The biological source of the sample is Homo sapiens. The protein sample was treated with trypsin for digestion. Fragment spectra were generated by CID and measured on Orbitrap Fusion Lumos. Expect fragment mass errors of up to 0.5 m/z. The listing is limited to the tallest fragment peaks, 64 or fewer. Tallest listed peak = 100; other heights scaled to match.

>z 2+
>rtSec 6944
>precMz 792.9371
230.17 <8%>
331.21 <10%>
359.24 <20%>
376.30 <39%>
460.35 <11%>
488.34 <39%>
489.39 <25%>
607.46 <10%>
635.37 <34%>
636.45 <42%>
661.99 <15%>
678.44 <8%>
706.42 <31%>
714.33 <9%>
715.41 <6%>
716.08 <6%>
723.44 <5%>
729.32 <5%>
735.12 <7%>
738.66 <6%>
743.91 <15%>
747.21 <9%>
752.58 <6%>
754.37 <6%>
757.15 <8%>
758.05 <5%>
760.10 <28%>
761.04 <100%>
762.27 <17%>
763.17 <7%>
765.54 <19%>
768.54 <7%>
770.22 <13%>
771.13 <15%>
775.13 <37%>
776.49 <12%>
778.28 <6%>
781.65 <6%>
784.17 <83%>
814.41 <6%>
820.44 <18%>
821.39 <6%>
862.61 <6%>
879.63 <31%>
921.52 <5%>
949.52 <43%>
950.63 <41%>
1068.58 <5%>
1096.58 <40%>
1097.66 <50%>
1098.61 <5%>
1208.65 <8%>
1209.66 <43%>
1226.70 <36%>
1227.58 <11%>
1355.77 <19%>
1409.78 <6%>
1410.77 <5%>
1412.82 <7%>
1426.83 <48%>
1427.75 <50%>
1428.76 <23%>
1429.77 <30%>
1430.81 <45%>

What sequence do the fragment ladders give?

The precursor at m/z 792.9371, charge 2+, has a neutral mass of 1583.860 Da.

Take water plus a proton (19.018) as the start and read the y series from the C-terminus:
y1 376.30: +357.28 = K(+229.16)
y2 489.39: +113.09 = L/I
y3 636.45: +147.06 = F
y4 765.54: +129.09 = E
y5 879.63: +114.09 = N
y6 950.63: +71.00 = A
y7 1097.66: +147.03 = F
y8 1226.70: +129.04 = E
Final y -> MH+: 358.17 = E with the terminal +229.16

Series: b; read from: N-terminus; start: a proton (1.007):
b1 359.24: +358.23 = E with the terminal +229.16
b2 488.34: +129.10 = E
b3 635.37: +147.03 = F
b4 706.42: +71.05 = A
b5 820.44: +114.02 = N
b6 949.52: +129.08 = E
b7 1096.58: +147.06 = F
b8 1209.66: +113.08 = L/I
The whole peptide (MH+ - H2O) lies 357.20 above the last b ion, matching K(+229.16)

The peptide (tmt)-EEFANEFLK(tmt) is the match, with a theoretical mass of 1583.860 Da. Telling L from I takes more than these masses.

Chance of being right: 0.99
Peak assignments:
mz,ion
784.17,p-H2O 2+
1097.66,y_7
1209.66,b_8
949.52,b_6
636.45,y_3
950.63,y_6
1096.58,b_7
488.34,b_2
376.30,y_1
1226.70,y_8
635.37,b_3
706.42,b_4
879.63,y_5
489.39,y_2
359.24,b_1
765.54,y_4
820.44,b_5
460.35,a_2
1227.58,y_8 M+1
331.21,a_1
607.46,a_3
678.44,a_4
1208.65,y_8-H2O
821.39,b_5 M+1
862.61,y_5-NH3
921.52,a_6
1098.61,y_7 M+1
1068.58,a_7